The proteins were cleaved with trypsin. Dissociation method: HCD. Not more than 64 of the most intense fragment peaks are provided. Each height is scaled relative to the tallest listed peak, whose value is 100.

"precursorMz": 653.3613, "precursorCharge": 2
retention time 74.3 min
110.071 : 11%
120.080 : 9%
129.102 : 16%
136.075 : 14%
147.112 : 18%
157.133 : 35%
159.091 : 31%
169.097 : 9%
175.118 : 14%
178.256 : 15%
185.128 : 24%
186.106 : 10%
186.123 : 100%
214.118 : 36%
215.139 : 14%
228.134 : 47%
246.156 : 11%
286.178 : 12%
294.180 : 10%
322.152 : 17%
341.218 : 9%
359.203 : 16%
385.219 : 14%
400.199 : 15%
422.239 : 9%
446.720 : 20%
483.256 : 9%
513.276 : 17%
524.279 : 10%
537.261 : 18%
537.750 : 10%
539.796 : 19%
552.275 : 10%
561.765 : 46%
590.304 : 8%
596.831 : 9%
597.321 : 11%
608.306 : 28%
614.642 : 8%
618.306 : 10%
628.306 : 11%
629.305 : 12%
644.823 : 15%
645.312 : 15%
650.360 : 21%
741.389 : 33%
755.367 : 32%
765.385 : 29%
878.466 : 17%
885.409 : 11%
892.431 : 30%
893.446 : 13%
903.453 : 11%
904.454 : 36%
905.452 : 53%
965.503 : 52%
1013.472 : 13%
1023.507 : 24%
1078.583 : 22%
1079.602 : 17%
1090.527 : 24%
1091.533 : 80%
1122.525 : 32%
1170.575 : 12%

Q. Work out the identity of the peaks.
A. y1 175.118; y3 359.203; y5 650.360; y6 765.385; y7 878.466; y8 965.503; y8 2+ 483.256; y9 1078.583; y9 2+ 539.796; b2 228.134; b3 341.218; immonium Y 136.075

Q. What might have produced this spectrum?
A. INISIDYKPSR (prob. 0.99)
Probable co-eluting peptide: AITEHFADQFK (2+), giving y1 147.112; b2 185.128; b3 286.178; y2 294.180; y3 422.239; b5 552.275; y5 608.306; y6 755.367; b8 885.409; y7 892.431; b9 1013.472; y9 1122.525